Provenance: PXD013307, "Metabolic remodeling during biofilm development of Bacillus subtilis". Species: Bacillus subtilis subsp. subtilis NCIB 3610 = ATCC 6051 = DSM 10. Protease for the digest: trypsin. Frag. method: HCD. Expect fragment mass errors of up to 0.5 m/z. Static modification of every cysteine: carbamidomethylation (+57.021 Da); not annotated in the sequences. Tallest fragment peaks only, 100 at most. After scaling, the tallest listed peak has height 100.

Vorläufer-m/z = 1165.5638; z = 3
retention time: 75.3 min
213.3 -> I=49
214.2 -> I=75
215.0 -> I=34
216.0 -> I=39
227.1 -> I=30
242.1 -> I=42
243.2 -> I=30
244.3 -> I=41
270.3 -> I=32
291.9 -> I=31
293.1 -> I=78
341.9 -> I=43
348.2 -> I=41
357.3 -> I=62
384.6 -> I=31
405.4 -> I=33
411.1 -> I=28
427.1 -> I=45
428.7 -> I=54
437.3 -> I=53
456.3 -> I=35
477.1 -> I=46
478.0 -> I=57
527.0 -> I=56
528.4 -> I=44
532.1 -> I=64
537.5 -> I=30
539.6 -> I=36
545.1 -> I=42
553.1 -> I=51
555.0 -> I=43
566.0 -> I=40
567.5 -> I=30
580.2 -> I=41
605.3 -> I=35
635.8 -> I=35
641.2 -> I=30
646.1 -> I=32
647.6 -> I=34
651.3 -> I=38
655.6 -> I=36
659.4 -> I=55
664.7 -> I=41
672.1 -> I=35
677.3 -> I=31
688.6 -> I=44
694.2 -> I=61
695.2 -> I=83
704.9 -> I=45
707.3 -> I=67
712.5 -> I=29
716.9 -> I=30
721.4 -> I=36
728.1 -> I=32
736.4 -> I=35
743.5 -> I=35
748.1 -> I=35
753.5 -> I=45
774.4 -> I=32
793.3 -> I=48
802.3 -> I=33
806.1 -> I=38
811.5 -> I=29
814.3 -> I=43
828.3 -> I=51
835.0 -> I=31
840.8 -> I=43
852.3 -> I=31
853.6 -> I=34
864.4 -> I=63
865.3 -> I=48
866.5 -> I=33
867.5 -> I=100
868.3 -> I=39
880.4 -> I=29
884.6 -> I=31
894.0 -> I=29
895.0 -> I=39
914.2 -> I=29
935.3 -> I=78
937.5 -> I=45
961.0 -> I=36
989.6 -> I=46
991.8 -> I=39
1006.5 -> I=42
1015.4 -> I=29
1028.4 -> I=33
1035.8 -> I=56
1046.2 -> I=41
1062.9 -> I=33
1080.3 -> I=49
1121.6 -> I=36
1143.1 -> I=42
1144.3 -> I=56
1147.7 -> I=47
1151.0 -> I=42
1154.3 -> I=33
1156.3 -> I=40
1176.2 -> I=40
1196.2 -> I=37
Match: LAYEINDFRDGFYQIVNVQSDAAAVQEFDR with an M+1 precursor
Match probability: 85%
Could also be: none in contention
Modified residues: none; Monoisotopic mass: 3492.6586 Da; Bond coverage: 8 of 29; Source protein: Small ribosomal subunit protein bS6 (rpsF, P21468); Organism: Bacillus subtilis; Precursor neutral mass: 3493.670 Da (M+1 peak); Residues the ladder does not order: L1-Y3, I5-S20, Q26-R30
Peaks accounted for: {"y5": 694.2, "y6": 793.3, "y7": 864.4, "y8": 935.3, "y9": 1006.5, "y10": 1121.6, "b3": 348.2, "b4": 477.1, "b12-H2O++": 712.5, "b15-H2O++": 914.2}